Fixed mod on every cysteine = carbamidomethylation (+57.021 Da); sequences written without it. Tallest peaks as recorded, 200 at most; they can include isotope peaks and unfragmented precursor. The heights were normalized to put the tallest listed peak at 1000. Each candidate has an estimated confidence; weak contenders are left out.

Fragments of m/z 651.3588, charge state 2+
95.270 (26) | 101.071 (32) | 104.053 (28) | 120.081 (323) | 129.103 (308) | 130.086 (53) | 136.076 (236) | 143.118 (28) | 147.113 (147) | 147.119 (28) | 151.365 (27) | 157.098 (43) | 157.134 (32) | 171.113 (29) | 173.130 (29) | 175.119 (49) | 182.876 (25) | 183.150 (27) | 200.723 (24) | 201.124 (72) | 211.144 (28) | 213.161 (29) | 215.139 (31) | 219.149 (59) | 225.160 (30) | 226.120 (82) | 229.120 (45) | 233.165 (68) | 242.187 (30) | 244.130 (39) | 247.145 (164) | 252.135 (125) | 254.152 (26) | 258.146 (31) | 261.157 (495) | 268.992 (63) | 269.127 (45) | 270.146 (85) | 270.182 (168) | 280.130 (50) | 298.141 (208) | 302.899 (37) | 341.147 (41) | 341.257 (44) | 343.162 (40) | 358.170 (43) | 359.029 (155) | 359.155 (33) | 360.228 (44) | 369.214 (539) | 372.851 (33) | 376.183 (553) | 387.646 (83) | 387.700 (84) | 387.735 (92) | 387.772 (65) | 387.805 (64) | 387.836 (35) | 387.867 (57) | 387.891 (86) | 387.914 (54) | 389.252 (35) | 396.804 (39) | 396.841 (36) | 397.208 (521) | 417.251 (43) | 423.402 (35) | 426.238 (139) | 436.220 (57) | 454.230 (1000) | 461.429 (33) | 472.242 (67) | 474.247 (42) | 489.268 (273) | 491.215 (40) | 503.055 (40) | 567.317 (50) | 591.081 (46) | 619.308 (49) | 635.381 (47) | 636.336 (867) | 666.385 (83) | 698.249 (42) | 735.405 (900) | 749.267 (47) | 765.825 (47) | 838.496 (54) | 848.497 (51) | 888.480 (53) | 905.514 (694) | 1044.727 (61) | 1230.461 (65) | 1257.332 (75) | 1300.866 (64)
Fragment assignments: 147.113 y1 | 261.157 y2 | 376.183 y3 | 489.268 y4 | 636.336 y5 | 735.405 y6 | 848.497 y7 | 905.514 y8 | 298.141 b3 | 397.208 b4 | 454.230 b5 | 567.317 b6 | 666.385 b7 | 129.103 y1-18 | 130.086 y1-17 | 244.130 y2-17 | 358.170 y3-18 | 359.155 y3-17 | 472.242 y4-17 | 619.308 y5-17 | 888.480 y8-17 | 280.130 b3-18 | 436.220 b5-18 | 270.146 a3 | 369.214 a4 | 426.238 a5 | 143.118 GI-28 internal | 157.098 VG internal | 171.113 GI internal | 201.124 LD-28 internal | 213.161 IV internal | 219.149 VF-28 internal | 229.120 LD internal | 247.145 VF internal | 270.182 VGI internal | 343.162 LDN internal | 360.228 IVF internal | 417.251 GIVF internal | 101.071 immonium Q | 120.081 immonium F
Proposed sequence: [-17.0265]-QSVVGIVFLDNK - 99%
Elemental formula: C60H96N14O18
Monoisotopic mass: 1300.7027 Da
Cleavages seen: 9 of 11
Protein match: 8-oxo-dGTP diphosphatase (FUT82_08470, A0A0B7GYF1)
Protein positions: 3-14
Stretches of unproven order: Q1-V3

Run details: The sample: organism: Treponema phagedenis; material: cell pellet. The protein sample was treated with trypsin for digestion. Instrument = Q Exactive.